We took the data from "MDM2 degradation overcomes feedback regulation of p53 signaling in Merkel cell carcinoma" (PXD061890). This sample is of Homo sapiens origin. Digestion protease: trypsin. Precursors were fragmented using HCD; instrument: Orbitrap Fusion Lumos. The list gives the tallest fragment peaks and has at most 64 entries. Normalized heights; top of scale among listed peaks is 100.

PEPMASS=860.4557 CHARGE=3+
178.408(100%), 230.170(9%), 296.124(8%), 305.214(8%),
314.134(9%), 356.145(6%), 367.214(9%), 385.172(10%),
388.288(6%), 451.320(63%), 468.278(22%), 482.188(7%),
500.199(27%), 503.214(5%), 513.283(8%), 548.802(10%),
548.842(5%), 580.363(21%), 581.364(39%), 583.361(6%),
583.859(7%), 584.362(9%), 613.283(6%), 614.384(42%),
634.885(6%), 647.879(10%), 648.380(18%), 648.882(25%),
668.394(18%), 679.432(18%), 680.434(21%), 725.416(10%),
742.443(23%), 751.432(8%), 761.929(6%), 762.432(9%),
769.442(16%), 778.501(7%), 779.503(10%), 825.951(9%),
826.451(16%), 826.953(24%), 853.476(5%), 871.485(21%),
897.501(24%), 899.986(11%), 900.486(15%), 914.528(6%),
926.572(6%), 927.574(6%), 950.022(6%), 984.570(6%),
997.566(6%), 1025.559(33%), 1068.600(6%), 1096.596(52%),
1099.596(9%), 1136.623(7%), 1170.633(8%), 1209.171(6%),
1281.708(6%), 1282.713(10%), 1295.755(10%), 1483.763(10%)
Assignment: (+304.21)-YISTQQAPSEADLEQYK(+304.21)
Confidence: confident
Chemical formula: C102[13C]14H181N23[15N]4O38; Monoisotopic mass: 2578.3412 Da; Share of listed intensity explained: 51%; Bonds covered: 14 of 16; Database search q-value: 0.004; Order not fixed by the main ion series: P8-E10
Fragment matches: y1 (451.32); y2 (614.38); y3 (742.44); y4 (871.49); y5 (984.57); y6 (1099.60); y7 (1170.63); y10 (1483.76); b1 (468.28); b2 (581.36); b3 (668.39); b4 (769.44); b5 (897.50); b6 (1025.56); b7 (1096.60); y3-NH3 (725.42); y4-H2O (853.48); b4-H2O (751.43); a6 (997.57); a7 (1068.60); int PSE-H2O (296.12); int PSE (314.13); int APSE (385.17); int PSEAD (500.20); int PSEADL (613.28); whole tag (305.21)